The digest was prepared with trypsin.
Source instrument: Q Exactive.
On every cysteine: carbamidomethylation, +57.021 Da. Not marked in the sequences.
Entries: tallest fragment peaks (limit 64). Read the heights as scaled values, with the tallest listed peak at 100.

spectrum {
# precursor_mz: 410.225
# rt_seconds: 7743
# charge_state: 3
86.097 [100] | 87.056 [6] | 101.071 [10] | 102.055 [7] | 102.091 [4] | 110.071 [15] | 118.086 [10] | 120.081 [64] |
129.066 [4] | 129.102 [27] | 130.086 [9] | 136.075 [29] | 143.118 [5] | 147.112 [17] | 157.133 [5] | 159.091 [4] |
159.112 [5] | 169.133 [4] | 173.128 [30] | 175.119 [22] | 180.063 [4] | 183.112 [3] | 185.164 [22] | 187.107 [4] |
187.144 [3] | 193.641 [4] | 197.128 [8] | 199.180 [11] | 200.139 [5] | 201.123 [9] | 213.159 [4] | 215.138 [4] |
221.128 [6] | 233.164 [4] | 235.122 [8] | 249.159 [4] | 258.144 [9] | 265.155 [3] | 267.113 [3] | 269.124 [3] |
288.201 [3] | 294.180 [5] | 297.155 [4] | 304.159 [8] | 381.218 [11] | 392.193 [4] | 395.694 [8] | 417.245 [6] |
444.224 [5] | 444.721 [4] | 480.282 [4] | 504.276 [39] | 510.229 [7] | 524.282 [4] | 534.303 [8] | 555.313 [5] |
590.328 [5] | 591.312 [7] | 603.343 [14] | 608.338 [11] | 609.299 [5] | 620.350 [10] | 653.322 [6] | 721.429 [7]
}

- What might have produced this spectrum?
  AGNLGGGVVSIER [almost certain]

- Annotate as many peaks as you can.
  175.119,y1
304.159,y2
417.245,y3
504.276,y4
603.343,y5
129.066,b2
510.229,b7-17
609.299,b8-17
101.071,a2
86.097,L/I immonium
87.056,N immonium
102.055,E immonium

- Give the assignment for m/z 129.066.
  The ion b2 gives the peak at m/z 129.066; it corresponds to the first 2 residues (AG), charge 1+.

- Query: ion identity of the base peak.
  The ion L/I immonium gives the peak at m/z 86.097; it corresponds to the immonium ion of leucine or isoleucine.